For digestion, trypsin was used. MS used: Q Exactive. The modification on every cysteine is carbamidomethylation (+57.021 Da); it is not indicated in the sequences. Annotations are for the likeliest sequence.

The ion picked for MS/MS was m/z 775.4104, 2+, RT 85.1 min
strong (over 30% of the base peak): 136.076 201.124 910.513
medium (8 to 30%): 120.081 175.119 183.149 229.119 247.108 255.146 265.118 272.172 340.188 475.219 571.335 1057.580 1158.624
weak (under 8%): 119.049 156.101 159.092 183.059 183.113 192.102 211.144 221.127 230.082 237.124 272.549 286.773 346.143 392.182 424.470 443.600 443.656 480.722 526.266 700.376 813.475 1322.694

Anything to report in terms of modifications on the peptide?
No, nothing to report.

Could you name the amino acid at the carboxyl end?
The residue is arginine (R).

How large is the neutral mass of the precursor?
Neutral mass = 2 × (m/z − 1.00728) = 1548.806 Da.

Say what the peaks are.
  175.119 y1 +R
  272.172 y2 +P
  571.335 y4 +WL
  700.376 y5 +E
  910.513 y7 +PL
  1057.580 y8 +F
  1158.624 y9 +T
  229.119 b2 +DI
  392.182 b3 +Y
  255.146 y2-17
  475.219 b4-18
  201.124 a2
  183.149 internal PL-28
  211.144 internal PL
  237.124 internal YT-28
  247.108 internal YT-18
  265.118 internal YT
  340.188 internal PLE
  526.266 internal PLEW
  120.081 F immonium
  136.076 Y immonium
  159.092 W immonium

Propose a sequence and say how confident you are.
DIYTFPLEWLPR
How sure: near certain, 99%